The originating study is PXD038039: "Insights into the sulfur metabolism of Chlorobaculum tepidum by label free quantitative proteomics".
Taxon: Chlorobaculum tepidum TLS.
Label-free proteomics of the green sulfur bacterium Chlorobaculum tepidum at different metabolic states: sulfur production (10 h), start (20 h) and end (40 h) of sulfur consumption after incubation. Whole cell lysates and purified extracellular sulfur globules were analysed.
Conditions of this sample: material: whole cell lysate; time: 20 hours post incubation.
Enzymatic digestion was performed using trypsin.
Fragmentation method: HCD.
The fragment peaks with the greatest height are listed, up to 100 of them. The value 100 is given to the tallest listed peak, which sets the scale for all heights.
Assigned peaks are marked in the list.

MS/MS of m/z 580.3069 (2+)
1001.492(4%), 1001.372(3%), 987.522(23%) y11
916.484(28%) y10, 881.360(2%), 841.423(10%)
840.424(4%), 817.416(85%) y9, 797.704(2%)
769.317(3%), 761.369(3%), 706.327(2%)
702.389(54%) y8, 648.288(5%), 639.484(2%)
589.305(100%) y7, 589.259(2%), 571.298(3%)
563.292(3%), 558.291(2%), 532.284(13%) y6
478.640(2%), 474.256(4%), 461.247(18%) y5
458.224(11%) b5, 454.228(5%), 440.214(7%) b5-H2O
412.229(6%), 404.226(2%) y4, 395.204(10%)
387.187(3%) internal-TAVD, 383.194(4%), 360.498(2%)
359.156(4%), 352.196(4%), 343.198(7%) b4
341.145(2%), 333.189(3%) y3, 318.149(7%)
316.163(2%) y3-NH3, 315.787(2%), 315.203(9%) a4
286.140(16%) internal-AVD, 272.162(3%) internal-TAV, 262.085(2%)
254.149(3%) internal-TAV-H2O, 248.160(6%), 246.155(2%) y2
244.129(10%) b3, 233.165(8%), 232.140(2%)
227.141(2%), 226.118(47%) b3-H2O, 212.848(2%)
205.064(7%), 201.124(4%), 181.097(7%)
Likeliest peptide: ATAVDIGAGASAR - confident
Modified residues: none | Elemental formula: C47H82N16O18 | Calculated monoisotopic mass: 1158.5993 Da | Explained intensity: 76% | Backbone bonds with an ion: 10 of 12 | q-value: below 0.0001 | Taxon: Chlorobaculum tepidum | Precursor neutral mass: 1158.599 Da | Order taken from the database: A1-T2, A12-R13